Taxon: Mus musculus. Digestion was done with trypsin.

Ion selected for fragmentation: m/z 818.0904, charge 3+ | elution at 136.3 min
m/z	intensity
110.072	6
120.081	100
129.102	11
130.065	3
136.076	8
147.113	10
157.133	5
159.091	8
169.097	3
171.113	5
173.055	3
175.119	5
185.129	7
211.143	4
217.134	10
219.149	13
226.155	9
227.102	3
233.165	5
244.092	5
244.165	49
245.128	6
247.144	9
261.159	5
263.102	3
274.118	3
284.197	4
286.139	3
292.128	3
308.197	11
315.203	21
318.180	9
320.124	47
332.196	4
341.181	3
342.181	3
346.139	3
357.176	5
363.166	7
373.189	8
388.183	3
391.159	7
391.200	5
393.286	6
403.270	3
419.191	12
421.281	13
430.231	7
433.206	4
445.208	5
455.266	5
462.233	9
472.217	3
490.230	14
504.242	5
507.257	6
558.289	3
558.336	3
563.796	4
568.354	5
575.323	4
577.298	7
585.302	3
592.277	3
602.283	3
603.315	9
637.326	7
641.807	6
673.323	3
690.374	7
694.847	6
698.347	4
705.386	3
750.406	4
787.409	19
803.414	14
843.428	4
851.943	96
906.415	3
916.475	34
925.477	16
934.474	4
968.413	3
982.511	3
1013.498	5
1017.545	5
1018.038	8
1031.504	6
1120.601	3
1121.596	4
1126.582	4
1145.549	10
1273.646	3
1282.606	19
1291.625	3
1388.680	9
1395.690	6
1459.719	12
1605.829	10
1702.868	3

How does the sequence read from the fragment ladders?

The neutral mass calculated from the precursor m/z 818.0904 and charge 3+ is 2451.249 Da.

The y series is read from the C-terminus and starts from water plus a proton (19.018):
y1 147.113: +128.095 = K
y2 244.165: +97.052 = P
y3 315.203: +71.038 = A
y4 430.231: +115.028 = D
y5 577.298: +147.067 = F
y6 690.374: +113.076 = L/I
y8 916.475: +226.101 = maybe E + P; order not shown
y9 1031.504: +115.029 = D
y10 1145.549: +114.045 = N
y11 1282.606: +137.057 = H
y12 1395.690: +113.084 = L/I
y14 1605.829: +210.139 = maybe L/I + P; order not shown
y15 1702.868: +97.039 = P
Step from the final y ion to the whole peptide (MH+): 749.39 = a gap, left open

b ladder (N-terminus first), start = proton (1.007):
b2 173.055: +172.048 = maybe D + G; order not shown
b3 320.124: +147.069 = F
b4 419.191: +99.067 = V
b5 490.230: +71.039 = A
b6 603.315: +113.085 = L/I

b 603.315 plus y 1702.868 differs from the neutral mass plus two protons by 147.08 = F

Result: [172.048 Da]FVALFP[210.139 Da]LHND[226.101 Da]LFDAPK, incomplete where a mass is shown. Any L could be I.

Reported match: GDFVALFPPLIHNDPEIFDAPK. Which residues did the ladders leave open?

172.048 Da is GD, whose residues add up to 172.048.
210.139 Da is PL, whose residues add up to 210.137.
226.101 Da is PE, whose residues add up to 226.095.
Whole peptide: calculated 2451.247 Da, measured 2451.249.

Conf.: 0.99
Fragment assignments: 110.07 [immonium H] | 120.08 [immonium F] | 129.10 [y1-H2O] | 147.11 [y1] | 157.13 [internal-AL-CO] | 169.10 [internal-AP] | 171.11 [internal-VA] | 173.06 [b2] | 185.13 [internal-AL] | 211.14 [internal-PL] | 217.13 [internal-FP-CO] | 219.15 [internal-FV-CO] | 226.16 [y2-H2O] | 227.10 [internal-PE] | 233.17 [internal-LF-CO] | 244.17 [y2] | 245.13 [internal-FP] | 247.14 [internal-FV] | 261.16 [internal-LF] | 263.10 [internal-DF] | 284.20 [internal-VAL] | 292.13 [a3] | 308.20 [internal-PPL] | 315.20 [y3] | 318.18 [internal-FVA] | 320.12 [b3] | 332.20 [internal-ALF] | 342.18 [internal-FPP] | 391.20 [a4] | 419.19 [b4] | 421.28 [internal-PPLI] | 430.23 [y4] | 433.21 [internal-DFVA] | 455.27 [internal-LFPP] | 462.23 [a5] | 472.22 [b5-H2O] | 490.23 [b5] | 558.34 [internal-PPLIH] | 577.30 [y5] | 585.30 [b6-H2O] | 602.28 [internal-PEIFD] | 603.32 [b6] | 641.81 [y11²⁺] | 673.32 [internal-PEIFDA] | 690.37 [y6] | 698.35 [y12²⁺] | 803.41 [y14²⁺] | 843.43 [y15-NH3²⁺] | 851.94 [y15²⁺] | 916.48 [y8] | 925.48 [y16²⁺] | 1013.50 [y9-H2O] | 1017.55 [y18²⁺] | 1018.04 [y18²⁺+i] | 1031.50 [y9] | 1145.55 [y10] | 1282.61 [y11] | 1395.69 [y12] | 1605.83 [y14] | 1702.87 [y15]